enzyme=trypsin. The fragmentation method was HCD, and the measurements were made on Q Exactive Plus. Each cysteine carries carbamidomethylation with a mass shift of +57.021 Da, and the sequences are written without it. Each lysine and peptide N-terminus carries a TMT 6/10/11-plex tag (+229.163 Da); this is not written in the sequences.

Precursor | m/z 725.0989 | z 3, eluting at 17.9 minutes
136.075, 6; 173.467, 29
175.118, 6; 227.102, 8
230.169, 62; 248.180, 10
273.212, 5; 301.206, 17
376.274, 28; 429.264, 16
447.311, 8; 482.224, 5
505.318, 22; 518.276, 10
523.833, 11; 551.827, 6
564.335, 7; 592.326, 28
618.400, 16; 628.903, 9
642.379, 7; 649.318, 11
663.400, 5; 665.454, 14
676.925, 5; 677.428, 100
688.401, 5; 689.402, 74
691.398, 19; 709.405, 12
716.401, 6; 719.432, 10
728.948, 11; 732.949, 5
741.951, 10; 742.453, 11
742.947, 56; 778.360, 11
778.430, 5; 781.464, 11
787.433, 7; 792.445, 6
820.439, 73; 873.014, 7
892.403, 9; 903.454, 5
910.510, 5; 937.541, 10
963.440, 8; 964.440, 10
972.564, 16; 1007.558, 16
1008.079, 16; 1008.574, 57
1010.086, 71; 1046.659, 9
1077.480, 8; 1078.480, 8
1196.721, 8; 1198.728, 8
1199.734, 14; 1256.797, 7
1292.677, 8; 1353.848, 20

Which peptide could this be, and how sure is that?
AQYVEPPLKPSEK
Confidence: 0.99

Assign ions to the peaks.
{"677.428": "y8++", "689.402": "y4", "820.439": "b5", "230.169": "whole tag", "742.947": "b9++", "376.274": "y1", "592.326": "b3", "505.318": "y2", "1353.848": "y8", "691.398": "b4", "301.206": "b1", "429.264": "b2", "665.454": "internal PPLK", "742.453": "y9++ isotope", "523.833": "y5++", "741.951": "y9++", "628.903": "y7++", "1046.659": "y5", "227.102": "internal EP", "1256.797": "y7", "564.335": "a3", "873.014": "y11++", "136.075": "immonium Y", "792.445": "a5", "273.212": "a1", "663.400": "a4", "732.949": "y9-H2O++"}
Probable second peptide in the scan: SSNMENANSPEYLEK, charge 3, m/z 724.36; its peaks: b3 518.276, y3 618.400, b4 649.318, b5 778.360, y4 781.464, b6 892.403, y5 910.510, b7 963.440, y6 1007.558, b8 1077.480